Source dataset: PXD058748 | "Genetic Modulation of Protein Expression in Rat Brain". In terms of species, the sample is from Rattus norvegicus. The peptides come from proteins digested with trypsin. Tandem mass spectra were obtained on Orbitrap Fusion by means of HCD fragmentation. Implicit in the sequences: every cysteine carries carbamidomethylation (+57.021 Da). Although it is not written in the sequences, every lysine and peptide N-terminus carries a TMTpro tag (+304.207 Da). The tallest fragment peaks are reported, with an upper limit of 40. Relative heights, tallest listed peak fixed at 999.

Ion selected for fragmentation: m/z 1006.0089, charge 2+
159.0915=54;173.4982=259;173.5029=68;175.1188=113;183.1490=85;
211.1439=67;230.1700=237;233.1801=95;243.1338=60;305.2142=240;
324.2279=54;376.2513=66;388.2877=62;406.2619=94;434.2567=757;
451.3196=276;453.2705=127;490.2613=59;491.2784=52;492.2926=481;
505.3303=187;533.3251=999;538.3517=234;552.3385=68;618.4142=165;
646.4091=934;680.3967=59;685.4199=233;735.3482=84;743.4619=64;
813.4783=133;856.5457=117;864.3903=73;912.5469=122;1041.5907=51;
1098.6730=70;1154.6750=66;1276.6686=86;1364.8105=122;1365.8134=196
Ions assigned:
y1 +R: 175.1188
y4 +GFI: 492.2926
y10: 1276.6686
b1 +A: 376.2513
b2 +D: 491.2784
b4 +ED: 735.3482
b5 +E: 864.3903
W immonium: 159.0915
intact tag: 305.2142
Interpretation: ADEDEWQLLDGFIR 90%
Modified residues: only the fixed ones
Elemental formula: C84[13C]7H136N20[15N]2O29
Monoisotopic mass: 2010.0019 Da
Precursor error: +0.7 ppm
Share of listed intensity explained: 17%
From protein: GATOR1 complex protein DEPDC5 (Depdc5, A0A8I5YBC5)
Organism: Rattus norvegicus
Order taken from the database: E3-D4, W6-D10, G11-I13